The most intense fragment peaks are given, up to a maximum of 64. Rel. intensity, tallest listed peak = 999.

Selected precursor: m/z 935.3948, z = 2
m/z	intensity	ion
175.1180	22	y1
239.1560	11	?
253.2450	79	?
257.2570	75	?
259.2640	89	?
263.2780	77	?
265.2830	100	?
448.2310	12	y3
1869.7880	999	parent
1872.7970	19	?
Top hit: [TMTpro]-DQYC[Carbamidomethyl]FEC[Carbamidomethyl]DC[Carbamidomethyl]IR
P(correct): 60%
Neutral mass: 1868.775 Da

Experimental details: Organism: Cricetulus griseus. Sample details: run type: fraction series; strain: CHO-K1 GS; material: cells; extract: tryptic peptides, high pH reversed-phase fraction; fraction: fraction 1. Proteolytic enzyme: trypsin. Instrument: timsTOF Pro.